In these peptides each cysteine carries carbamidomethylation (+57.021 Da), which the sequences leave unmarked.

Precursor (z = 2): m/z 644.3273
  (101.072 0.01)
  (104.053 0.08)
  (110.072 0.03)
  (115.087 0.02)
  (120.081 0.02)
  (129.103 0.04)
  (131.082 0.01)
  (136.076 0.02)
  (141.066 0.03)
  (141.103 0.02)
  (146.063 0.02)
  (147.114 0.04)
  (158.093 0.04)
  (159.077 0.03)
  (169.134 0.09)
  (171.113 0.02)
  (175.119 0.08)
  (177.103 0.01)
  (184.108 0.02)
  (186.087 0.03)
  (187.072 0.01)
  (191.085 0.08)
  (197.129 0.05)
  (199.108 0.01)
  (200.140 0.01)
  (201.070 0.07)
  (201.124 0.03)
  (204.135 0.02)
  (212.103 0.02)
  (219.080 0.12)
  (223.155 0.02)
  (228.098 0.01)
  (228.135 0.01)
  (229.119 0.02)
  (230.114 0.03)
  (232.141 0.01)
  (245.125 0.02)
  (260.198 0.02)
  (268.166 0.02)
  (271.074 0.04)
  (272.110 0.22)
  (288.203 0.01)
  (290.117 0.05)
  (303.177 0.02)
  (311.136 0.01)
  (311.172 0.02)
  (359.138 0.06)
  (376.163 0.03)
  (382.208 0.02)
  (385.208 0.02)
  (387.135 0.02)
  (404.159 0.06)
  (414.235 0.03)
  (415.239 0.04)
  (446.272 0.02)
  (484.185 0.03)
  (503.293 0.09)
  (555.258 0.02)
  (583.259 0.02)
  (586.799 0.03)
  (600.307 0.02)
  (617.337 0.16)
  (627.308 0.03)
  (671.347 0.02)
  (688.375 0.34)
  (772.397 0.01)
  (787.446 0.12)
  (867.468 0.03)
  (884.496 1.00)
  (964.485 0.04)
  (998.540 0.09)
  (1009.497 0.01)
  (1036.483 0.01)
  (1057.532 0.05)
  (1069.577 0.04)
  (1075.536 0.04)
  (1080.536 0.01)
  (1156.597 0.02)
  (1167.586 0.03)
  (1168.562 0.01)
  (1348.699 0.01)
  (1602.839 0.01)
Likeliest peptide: MSANPVANGGTIR, 0.99
Calculated monoisotopic mass: 1286.6401 Da
Mass error: -0.1 ppm
Bonds covered: 10 of 12
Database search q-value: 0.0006
Neutral mass: 1286.640 Da
Residues the ladder does not order: M1-S2, G10-T11
Ions assigned: 884.496 y9 | 688.375 y7 | 272.110 b3-H2O | 617.337 y6 | 787.446 y8 | 219.080 b2 | 998.540 y10 | 503.293 y5 | 169.134 int(PV-CO) | 191.085 a2 | 175.119 y1 | 104.053 imm(M) | 201.070 b2-H2O | 404.159 b4 | 197.129 int(PV) | 290.117 b3 | 1069.577 y11 | 158.093 y1-NH3 | 484.185 b5-NH3 | 159.077 int(SA) | 186.087 int(AN) | 376.163 a4 | 867.468 y9-NH3 | 141.066 int(SA-H2O) | 212.103 int(NP) | 268.166 int(PVA) | 382.208 int(ANPV) | 583.259 b6-NH3 | 387.135 b4-NH3 | 171.113 int(VA) | 671.347 y7-NH3 | 600.307 y6-NH3 | 311.172 int(NPV) | 184.108 int(NP-CO) | 446.272 y4 | 131.082 int(SA-CO) | 288.203 y2

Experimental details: Organism: Sordaria macrospora. Sample conditions: material: mycelium; medium: Sordaria Westergaard's medium with 50 nM biotin and 40 mg/L arginine; time: 4 days growth; treatment: biotin boost 10 µM, 30 min; extract: biotin affinity purification (Strep-Tactin). The proteins were cleaved with trypsin. Which instrument? Q Exactive HF. Fragment m/z values are singly charged equivalents where a charge could be assigned, and as recorded otherwise.